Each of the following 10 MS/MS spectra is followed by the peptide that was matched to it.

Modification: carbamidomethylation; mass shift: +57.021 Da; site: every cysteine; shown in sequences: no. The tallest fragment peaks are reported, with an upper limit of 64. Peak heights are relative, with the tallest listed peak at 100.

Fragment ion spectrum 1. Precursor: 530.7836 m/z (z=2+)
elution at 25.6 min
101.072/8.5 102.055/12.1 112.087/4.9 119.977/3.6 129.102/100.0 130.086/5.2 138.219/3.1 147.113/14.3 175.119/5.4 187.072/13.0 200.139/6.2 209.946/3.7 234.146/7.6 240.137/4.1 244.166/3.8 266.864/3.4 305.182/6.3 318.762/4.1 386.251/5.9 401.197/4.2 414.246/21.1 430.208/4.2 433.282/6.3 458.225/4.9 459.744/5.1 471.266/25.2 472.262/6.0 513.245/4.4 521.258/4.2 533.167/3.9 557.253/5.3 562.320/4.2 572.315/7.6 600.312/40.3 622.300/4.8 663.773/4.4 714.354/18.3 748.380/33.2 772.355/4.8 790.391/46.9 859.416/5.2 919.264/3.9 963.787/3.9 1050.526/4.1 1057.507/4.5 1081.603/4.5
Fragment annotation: 147.113 -> y1+, 234.146 -> y2+, 305.182 -> y3+, 433.282 -> y4+, 562.320 -> y5+, 129.102 -> y1-H2O+, 130.086 -> y1-NH3+, 102.055 -> immonium E, 112.087 -> immonium R-NH3
Sequence: (+42.01)-NRWEKASK, very likely
Modified residues: acetylation on the N-terminus
Share of listed intensity explained: 32%
Observed mass: 1059.553 Da

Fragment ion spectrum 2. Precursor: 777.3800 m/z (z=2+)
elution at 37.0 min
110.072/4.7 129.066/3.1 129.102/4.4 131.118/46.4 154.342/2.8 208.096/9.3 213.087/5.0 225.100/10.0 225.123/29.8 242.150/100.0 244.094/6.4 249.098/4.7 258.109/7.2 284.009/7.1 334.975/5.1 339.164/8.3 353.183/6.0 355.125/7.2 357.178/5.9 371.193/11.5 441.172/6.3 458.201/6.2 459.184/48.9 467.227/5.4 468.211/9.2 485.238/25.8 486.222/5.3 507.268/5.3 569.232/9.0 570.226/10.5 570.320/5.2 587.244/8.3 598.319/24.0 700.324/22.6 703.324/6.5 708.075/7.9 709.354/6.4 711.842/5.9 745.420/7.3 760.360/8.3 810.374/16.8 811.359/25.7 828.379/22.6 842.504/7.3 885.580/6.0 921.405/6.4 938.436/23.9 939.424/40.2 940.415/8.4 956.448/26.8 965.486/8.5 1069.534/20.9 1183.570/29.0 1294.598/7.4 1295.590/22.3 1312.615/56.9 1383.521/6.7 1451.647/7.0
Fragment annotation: 459.184 -> y4+, 587.244 -> y5+, 700.324 -> y6+, 828.379 -> y7+, 956.448 -> y8+, 1069.534 -> y9+, 1183.570 -> y10+, 1312.615 -> y11+, 242.150 -> b2+, 371.193 -> b3+, 485.238 -> b4+, 598.319 -> b5+, 441.172 -> y4-H2O+, 569.232 -> y5-H2O+, 810.374 -> y7-H2O+, 811.359 -> y7-NH3+, 938.436 -> y8-H2O+, 939.424 -> y8-NH3+, 1294.598 -> y11-H2O+, 1295.590 -> y11-NH3+, 711.842 -> y12-H2O++, 225.123 -> b2-NH3+, 353.183 -> b3-H2O+, 467.227 -> b4-H2O+, 468.211 -> b4-NH3+, 709.354 -> b6-NH3+, 225.100 -> int HS, 244.094 -> int EN, 258.109 -> int QE, 339.164 -> int ENL-H2O, 357.178 -> int ENL, 507.268 -> int QLQH, 110.072 -> immonium H
Sequence: LQENLQQLQHSTN(+0.98), very likely
Modified residues: deamidation on N13
Share of listed intensity explained: 76%
Protein's organism: Homo sapiens
Observed mass: 1552.745 Da

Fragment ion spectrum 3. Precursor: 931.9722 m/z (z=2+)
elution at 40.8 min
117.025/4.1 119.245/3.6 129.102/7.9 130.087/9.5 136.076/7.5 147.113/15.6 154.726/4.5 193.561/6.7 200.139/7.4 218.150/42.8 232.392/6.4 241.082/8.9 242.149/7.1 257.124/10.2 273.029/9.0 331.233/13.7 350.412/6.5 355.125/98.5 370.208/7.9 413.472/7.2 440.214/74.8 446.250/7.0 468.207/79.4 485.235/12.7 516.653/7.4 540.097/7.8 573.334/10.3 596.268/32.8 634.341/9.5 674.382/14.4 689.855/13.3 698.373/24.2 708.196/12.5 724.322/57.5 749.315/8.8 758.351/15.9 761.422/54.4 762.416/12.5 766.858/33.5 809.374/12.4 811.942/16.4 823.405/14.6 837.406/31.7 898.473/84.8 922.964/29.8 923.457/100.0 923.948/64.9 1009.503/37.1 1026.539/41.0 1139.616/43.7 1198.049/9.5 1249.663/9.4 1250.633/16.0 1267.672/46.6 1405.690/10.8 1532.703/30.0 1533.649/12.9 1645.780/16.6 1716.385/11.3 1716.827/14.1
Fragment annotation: 147.113 -> y1+, 218.150 -> y2+, 331.233 -> y3+, 573.334 -> y5+, 674.382 -> y6+, 761.422 -> y7+, 898.473 -> y8+, 1026.539 -> y9+, 1139.616 -> y10+, 1267.672 -> y11+, 634.341 -> y11++, 698.373 -> y12++, 811.942 -> y14++, 241.082 -> b2+, 355.125 -> b3+, 468.207 -> b4+, 596.268 -> b5+, 724.322 -> b6+, 837.406 -> b7+, 1532.703 -> b13+, 766.858 -> b13++, 1645.780 -> b14+, 823.405 -> b14++, 1716.827 -> b15+, 129.102 -> y1-H2O+, 130.087 -> y1-NH3+, 200.139 -> y2-H2O+, 1009.503 -> y9-NH3+, 1249.663 -> y11-H2O+, 1250.633 -> y11-NH3+, 689.855 -> y12-NH3++, 758.351 -> b13-NH3++, 440.214 -> a4+, 922.964 -> prec-H2O++, 923.457 -> prec-NH3++, 242.149 -> int LQ, 257.124 -> int QQ, 370.208 -> int LQQ, 485.235 -> int ENLQ
Sequence: (-17.03)-QENLQQLQHSTNQLAK, near certain
Modified residues: cyclisation to pyroglutamate on the N-terminus
Share of listed intensity explained: 84%
Protein's organism: Homo sapiens
Observed mass: 1861.930 Da

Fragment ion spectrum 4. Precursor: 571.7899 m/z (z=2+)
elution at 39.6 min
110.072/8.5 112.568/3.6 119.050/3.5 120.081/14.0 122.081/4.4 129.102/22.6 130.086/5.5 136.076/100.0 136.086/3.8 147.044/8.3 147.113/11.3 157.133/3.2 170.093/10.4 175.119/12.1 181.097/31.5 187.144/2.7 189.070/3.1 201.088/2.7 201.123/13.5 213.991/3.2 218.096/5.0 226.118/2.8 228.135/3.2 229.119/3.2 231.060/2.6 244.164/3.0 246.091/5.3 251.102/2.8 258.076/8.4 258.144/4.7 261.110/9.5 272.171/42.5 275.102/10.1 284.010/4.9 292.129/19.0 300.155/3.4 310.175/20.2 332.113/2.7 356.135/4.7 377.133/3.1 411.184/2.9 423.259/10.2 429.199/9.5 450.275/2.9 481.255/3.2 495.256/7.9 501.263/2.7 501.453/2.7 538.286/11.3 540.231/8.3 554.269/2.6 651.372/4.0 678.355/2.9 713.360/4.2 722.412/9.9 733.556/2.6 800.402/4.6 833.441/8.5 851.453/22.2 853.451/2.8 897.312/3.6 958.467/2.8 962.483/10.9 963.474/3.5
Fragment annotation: 147.113 -> y1+, 310.175 -> y2+, 423.259 -> y3+, 538.286 -> y4+, 651.372 -> y5+, 722.412 -> y6+, 851.453 -> y7+, 292.129 -> b2+, 129.102 -> y1-H2O+, 130.086 -> y1-NH3+, 833.441 -> y7-H2O+, 962.483 -> y8-NH3+, 481.255 -> y8-H2O++, 275.102 -> b2-NH3+, 201.088 -> int EA, 201.123 -> int ID-CO, 229.119 -> int ID, 300.155 -> int AID, 429.199 -> int EAID, 136.076 -> immonium Y
Sequence: YQEAIDIYK, near certain
Modified residues: none
Share of listed intensity explained: 52%
Protein's organism: Homo sapiens
Observed mass: 1141.565 Da

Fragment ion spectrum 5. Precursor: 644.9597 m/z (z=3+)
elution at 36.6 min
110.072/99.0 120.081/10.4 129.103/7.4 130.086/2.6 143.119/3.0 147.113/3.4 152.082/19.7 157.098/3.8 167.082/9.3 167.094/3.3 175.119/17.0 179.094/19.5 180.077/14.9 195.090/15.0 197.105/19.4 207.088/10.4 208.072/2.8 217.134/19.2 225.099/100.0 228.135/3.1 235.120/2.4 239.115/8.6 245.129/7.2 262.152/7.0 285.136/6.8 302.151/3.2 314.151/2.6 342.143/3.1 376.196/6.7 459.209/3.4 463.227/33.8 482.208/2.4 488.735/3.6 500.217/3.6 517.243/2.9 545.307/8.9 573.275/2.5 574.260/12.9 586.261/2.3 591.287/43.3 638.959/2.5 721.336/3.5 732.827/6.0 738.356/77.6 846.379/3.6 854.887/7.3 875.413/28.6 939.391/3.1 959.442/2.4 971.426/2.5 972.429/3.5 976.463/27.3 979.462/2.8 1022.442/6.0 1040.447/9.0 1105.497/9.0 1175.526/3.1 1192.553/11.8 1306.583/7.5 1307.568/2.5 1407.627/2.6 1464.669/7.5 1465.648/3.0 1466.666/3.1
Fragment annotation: 175.119 -> y1+, 262.152 -> y2+, 376.196 -> y3+, 463.227 -> y4+, 591.287 -> y5+, 738.356 -> y6+, 875.413 -> y7+, 976.463 -> y8+, 488.735 -> y8++, 1105.497 -> y9+, 1306.583 -> y11+, 1407.627 -> y12+, 732.827 -> y13++, 854.887 -> y15++, 225.099 -> b2+, 314.151 -> b6++, 573.275 -> y5-H2O+, 574.260 -> y5-NH3+, 721.336 -> y6-NH3+, 959.442 -> y8-NH3+, 846.379 -> y15-NH3++, 207.088 -> b2-H2O+, 939.391 -> b9-H2O+, 1040.447 -> b10-H2O+, 197.105 -> a2+, 638.959 -> prec-H2O+++, 217.134 -> int PF-CO, 239.115 -> int TH, 245.129 -> int PF, 285.136 -> int HF, 302.151 -> int PFG, 517.243 -> int PFGTN, 110.072 -> immonium H, 120.081 -> immonium F
Sequence: HSPFGTNSETHFQSNSR, near certain
Modified residues: none
Share of listed intensity explained: 77%
Protein's organism: Homo sapiens
Observed mass: 1931.857 Da

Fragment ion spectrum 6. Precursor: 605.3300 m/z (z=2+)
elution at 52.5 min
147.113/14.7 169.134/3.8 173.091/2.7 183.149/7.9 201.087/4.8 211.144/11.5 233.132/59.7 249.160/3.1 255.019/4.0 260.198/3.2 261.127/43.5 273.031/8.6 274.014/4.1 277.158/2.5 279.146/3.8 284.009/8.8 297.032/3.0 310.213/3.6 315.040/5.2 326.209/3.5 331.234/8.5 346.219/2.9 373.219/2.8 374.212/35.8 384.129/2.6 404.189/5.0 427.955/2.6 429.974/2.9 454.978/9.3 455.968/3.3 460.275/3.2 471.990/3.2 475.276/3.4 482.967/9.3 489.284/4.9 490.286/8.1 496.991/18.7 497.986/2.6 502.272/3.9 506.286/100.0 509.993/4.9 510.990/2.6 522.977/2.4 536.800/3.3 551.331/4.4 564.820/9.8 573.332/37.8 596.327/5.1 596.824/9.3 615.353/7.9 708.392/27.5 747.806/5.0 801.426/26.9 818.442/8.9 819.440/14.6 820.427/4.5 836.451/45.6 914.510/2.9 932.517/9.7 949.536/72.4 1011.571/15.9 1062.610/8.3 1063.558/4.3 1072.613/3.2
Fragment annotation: 147.113 -> y1+, 260.198 -> y2+, 331.234 -> y3+, 460.275 -> y4+, 708.392 -> y6+, 836.451 -> y7+, 949.536 -> y8+, 475.276 -> y8++, 1062.610 -> y9+, 261.127 -> b2+, 374.212 -> b3+, 502.272 -> b4+, 1063.558 -> b9+, 818.442 -> y7-H2O+, 819.440 -> y7-NH3+, 932.517 -> y8-NH3+, 310.213 -> b3-CH4SO+, 233.132 -> a2+, 346.219 -> a3+, 573.332 -> prec-CH4SO++, 596.327 -> prec-H2O++, 596.824 -> prec-NH3++, 173.091 -> int EA-CO, 201.087 -> int EA
Sequence: M(+15.99)LLQTFEAIK, near certain
Modified residues: oxidation on M1
Share of listed intensity explained: 56%
Protein's organism: Homo sapiens
Observed mass: 1208.645 Da

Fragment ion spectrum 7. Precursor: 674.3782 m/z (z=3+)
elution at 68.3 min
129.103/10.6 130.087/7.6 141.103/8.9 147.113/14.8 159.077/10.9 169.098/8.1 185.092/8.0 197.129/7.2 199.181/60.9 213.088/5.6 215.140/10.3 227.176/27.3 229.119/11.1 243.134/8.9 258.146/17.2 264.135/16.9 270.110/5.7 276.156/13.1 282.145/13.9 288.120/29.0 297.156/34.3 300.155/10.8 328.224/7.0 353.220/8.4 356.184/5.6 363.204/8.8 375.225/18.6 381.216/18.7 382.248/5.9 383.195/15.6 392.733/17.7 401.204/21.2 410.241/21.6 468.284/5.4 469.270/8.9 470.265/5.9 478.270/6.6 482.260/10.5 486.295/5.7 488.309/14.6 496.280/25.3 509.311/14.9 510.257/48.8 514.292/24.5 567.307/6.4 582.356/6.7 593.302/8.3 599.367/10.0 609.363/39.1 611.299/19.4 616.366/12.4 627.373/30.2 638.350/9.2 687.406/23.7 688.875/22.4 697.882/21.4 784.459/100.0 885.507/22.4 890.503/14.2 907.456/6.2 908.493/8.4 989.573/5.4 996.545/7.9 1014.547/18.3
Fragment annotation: 147.113 -> y1+, 276.156 -> y2+, 375.225 -> y3+, 488.309 -> y4+, 616.366 -> y5+, 687.406 -> y6+, 784.459 -> y7+, 392.733 -> y7++, 885.507 -> y8+, 1014.547 -> y9+, 697.882 -> y13++, 227.176 -> b2+, 328.224 -> b3+, 514.292 -> b5+, 627.373 -> b6+, 129.103 -> y1-H2O+, 130.087 -> y1-NH3+, 258.146 -> y2-H2O+, 996.545 -> y9-H2O+, 688.875 -> y13-H2O++, 496.280 -> b5-H2O+, 609.363 -> b6-H2O+, 890.503 -> b9-H2O+, 989.573 -> b10-H2O+, 199.181 -> a2+, 486.295 -> a5+, 141.103 -> int PA-CO, 159.077 -> int TG, 169.098 -> int PA, 185.092 -> int PS, 197.129 -> int LT-H2O, 215.140 -> int LT, 229.119 -> int VE, 243.134 -> int EI, 264.135 -> int PPS-H2O, 270.110 -> int TGE-H2O, 282.145 -> int PPS, 288.120 -> int TGE, 297.156 -> int PAQ, 300.155 -> int GEI, 381.216 -> int PPSV, 401.204 -> int LTGE, 410.241 -> int PAQI, 470.265 -> int QIVE, 509.311 -> int PAQIV, 510.257 -> int PPSVE, 638.350 -> int PAQIVE
Sequence: LLTGEIPPSVETPAQIVEK, near certain
Modified residues: none
Share of listed intensity explained: 86%
Protein's organism: Homo sapiens
Observed mass: 2020.113 Da

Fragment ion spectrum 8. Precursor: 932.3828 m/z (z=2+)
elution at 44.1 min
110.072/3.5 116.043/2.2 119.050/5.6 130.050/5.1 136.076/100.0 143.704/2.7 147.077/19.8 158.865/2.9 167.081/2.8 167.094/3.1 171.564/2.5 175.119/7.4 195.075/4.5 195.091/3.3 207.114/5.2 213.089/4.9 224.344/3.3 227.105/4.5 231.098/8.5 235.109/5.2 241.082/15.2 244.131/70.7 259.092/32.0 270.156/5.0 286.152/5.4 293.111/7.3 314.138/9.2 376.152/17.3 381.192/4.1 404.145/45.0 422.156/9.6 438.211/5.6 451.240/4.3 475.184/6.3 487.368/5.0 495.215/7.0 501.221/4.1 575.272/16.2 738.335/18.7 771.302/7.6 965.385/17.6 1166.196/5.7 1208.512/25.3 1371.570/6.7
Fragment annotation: 147.077 -> y1+, 244.131 -> y2+, 381.192 -> y3+, 438.211 -> y4+, 575.272 -> y5+, 738.335 -> y6+, 1208.512 -> y10+, 1371.570 -> y11+, 259.092 -> b2+, 422.156 -> b3+, 130.050 -> y1-NH3+, 227.105 -> y2-NH3+, 241.082 -> b2-H2O+, 404.145 -> b3-H2O+, 475.184 -> b4-H2O+, 231.098 -> a2+, 207.114 -> int YA-CO, 235.109 -> int YA, 495.215 -> int YHGH, 110.072 -> immonium H, 136.076 -> immonium Y
Sequence: EEYAYGSYYYHGHPQ, near certain
Modified residues: none
Share of listed intensity explained: 76%
Protein's organism: Homo sapiens
Observed mass: 1862.751 Da

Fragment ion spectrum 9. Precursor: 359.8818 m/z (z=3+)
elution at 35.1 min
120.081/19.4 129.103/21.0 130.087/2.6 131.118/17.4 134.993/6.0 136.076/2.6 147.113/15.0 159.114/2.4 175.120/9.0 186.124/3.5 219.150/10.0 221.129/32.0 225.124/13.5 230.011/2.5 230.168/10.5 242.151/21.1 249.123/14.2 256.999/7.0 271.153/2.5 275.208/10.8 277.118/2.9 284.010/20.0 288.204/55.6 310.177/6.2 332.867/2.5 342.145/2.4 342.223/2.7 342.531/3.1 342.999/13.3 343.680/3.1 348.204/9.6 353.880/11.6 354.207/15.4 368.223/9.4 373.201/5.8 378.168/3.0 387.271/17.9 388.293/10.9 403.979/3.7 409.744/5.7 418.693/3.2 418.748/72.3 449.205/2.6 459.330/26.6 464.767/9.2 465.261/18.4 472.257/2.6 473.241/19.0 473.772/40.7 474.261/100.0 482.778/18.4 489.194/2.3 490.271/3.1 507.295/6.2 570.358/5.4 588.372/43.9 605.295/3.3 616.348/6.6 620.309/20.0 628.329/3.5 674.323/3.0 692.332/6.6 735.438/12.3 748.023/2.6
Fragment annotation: 147.113 -> y1+, 275.208 -> y2+, 388.293 -> y3+, 459.330 -> y4+, 230.168 -> y4++, 588.372 -> y5+, 735.438 -> y6+, 368.223 -> y6++, 418.748 -> y7++, 482.778 -> y8++, 242.151 -> b2+, 490.271 -> b4+, 129.103 -> y1-H2O+, 130.087 -> y1-NH3+, 570.358 -> y5-H2O+, 409.744 -> y7-H2O++, 473.772 -> y8-H2O++, 474.261 -> y8-NH3++, 225.124 -> b2-NH3+, 472.257 -> b4-H2O+, 473.241 -> b4-NH3+, 353.880 -> prec-H2O+++, 354.207 -> prec-NH3+++, 221.129 -> int TF-CO, 249.123 -> int TF, 277.118 -> int FE, 378.168 -> int TFE, 449.205 -> int TFEA, 120.081 -> immonium F
Sequence: LQTFEAIKK, near certain
Modified residues: none
Share of listed intensity explained: 66%
Protein's organism: Homo sapiens
Observed mass: 1076.624 Da

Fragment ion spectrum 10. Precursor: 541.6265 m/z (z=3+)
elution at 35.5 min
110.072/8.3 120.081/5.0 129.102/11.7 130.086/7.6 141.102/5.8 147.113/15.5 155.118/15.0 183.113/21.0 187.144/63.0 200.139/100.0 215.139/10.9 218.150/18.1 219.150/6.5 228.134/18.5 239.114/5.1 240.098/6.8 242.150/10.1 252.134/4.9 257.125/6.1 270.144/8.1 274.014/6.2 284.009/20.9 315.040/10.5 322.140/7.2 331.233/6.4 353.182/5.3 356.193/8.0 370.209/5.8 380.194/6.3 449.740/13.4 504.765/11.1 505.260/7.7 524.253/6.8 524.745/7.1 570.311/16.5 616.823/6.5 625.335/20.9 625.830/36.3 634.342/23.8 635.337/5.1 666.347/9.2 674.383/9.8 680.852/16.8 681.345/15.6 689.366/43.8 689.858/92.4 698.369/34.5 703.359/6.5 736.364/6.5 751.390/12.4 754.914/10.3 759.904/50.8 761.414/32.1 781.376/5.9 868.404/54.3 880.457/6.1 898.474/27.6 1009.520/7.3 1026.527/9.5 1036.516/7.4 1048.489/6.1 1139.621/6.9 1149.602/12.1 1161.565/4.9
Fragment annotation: 147.113 -> y1+, 218.150 -> y2+, 331.233 -> y3+, 674.383 -> y6+, 761.414 -> y7+, 898.474 -> y8+, 449.740 -> y8++, 1026.527 -> y9+, 1139.621 -> y10+, 570.311 -> y10++, 634.342 -> y11++, 698.369 -> y12++, 754.914 -> y13++, 228.134 -> b2+, 356.193 -> b3+, 703.359 -> b12++, 129.102 -> y1-H2O+, 130.086 -> y1-NH3+, 880.457 -> y8-H2O+, 504.765 -> y9-H2O++, 505.260 -> y9-NH3++, 625.335 -> y11-H2O++, 625.830 -> y11-NH3++, 689.366 -> y12-H2O++, 689.858 -> y12-NH3++, 200.139 -> a2+, 242.150 -> int LQ, 257.125 -> int QQ, 370.209 -> int LQQ, 110.072 -> immonium H
Sequence: NLQQLQHSTNQLAK, near certain
Modified residues: none
Share of listed intensity explained: 59%
Protein's organism: Homo sapiens
Observed mass: 1621.858 Da

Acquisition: Organism: Homo sapiens. Precursors were fragmented using HCD.